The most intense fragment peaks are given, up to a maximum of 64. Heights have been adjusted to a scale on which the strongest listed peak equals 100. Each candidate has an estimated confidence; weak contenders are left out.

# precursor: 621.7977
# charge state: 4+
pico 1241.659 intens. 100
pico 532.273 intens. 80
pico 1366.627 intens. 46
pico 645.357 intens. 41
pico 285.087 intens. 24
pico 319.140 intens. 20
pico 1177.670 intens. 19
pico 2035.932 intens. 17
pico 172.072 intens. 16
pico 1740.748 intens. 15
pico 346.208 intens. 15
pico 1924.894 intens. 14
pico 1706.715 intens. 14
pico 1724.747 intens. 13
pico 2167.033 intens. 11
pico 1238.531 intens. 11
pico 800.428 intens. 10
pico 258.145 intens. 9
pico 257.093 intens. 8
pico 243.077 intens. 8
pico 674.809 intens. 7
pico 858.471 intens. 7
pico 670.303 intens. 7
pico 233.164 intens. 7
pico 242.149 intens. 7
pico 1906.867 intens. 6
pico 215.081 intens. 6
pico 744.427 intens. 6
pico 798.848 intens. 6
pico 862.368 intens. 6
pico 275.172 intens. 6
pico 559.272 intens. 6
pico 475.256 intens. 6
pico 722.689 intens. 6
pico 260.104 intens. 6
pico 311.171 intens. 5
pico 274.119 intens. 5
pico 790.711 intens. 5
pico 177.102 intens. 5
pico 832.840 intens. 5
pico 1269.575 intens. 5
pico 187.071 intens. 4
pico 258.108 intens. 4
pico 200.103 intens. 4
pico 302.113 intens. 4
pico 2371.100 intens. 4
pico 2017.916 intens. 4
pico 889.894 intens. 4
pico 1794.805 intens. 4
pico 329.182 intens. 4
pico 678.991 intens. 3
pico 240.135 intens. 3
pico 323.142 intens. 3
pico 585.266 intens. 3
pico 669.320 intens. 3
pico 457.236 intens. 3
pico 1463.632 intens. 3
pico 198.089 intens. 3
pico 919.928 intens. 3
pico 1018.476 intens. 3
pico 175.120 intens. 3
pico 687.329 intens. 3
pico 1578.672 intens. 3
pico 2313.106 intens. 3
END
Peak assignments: none
Top candidate: no reliable match
Precursor neutral mass: 2483.162 Da

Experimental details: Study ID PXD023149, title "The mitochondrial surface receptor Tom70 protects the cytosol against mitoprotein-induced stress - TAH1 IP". The sample was sourced from Saccharomyces cerevisiae. Sample conditions: material: cell lysate; extract: GFP-Trap immunoprecipitate. Proteins were cut into peptides with trypsin. Note that the instrument was Q Exactive HF. Processing: isotope clusters collapsed and converted to charge 1; other peaks left as measured.